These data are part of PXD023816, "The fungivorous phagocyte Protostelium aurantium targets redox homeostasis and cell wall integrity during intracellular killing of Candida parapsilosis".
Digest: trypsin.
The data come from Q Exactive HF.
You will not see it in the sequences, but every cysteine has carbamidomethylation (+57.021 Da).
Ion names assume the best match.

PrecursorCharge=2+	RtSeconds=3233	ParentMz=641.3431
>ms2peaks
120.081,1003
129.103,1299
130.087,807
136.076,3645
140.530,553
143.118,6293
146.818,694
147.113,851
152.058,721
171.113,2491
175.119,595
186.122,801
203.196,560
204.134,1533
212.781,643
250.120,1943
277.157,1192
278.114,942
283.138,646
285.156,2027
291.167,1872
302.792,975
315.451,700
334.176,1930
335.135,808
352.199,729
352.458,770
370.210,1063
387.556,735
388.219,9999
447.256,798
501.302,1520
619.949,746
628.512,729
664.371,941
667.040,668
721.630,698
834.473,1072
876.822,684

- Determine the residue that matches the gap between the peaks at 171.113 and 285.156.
  The difference is 114.043, which corresponds to asparagine (N), residue mass 114.043.

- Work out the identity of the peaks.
  y1 at 147.113; y2 at 204.134; y3 at 291.167; y4 at 388.219; y5 at 501.302; y6 at 664.371; y8 at 834.473; b2 at 171.113; b3 at 285.156; y1-H2O at 129.103; y1-NH3 at 130.087; y2-H2O at 186.122; y4-H2O at 370.210; a2 at 143.118; int(NY-CO) at 250.120; int(IY) at 277.157; int(NY) at 278.114; int(YGI) at 334.176; int(NYG) at 335.135; imm(Y) at 136.076

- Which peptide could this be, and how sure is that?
  GINYGIYLPSGK [0.99]

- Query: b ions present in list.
  b2 and b3.

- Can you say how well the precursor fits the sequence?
  The mass error is -3.8 ppm, as the calculated m/z is 641.3455.